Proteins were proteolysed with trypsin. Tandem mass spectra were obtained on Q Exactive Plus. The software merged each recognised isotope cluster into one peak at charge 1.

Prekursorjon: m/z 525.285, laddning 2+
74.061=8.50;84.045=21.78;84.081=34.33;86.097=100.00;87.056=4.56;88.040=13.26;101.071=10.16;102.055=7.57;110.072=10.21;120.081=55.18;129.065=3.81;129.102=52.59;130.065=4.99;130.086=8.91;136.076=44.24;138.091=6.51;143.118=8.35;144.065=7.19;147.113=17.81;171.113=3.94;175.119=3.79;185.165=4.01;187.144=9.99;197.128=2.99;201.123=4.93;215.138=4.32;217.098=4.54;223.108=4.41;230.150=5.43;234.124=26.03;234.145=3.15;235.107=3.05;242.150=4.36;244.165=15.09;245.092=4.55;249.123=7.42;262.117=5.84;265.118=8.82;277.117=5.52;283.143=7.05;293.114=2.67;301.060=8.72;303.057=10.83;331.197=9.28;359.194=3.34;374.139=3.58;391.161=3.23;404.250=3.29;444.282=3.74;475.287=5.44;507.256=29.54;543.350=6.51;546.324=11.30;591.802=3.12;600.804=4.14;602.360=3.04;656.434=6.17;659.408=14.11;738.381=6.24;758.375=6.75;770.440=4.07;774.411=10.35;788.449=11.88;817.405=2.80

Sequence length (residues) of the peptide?
Its length is 10 residues.

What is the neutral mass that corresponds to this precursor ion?
Using (m/z − 1.00728) × 2, the mass is 1048.555 Da.

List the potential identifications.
{"NFEIAAGLSK": "confident"}

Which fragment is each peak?
84.045 imm E-H2O; 84.081 imm K-NH3; 86.097 imm L/I; 87.056 a1; 102.055 imm E; 120.081 imm F; 129.102 y1-H2O; 130.086 y1-NH3; 147.113 y1; 234.124 a2; 234.145 y2; 242.150 internal AGL; 245.092 b2-NH3; 262.117 b2; 391.161 b3; 404.250 y4; 475.287 y5; 546.324 y6; 659.408 y7; 770.440 y8-H2O; 788.449 y8

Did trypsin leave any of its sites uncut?
No missed sites.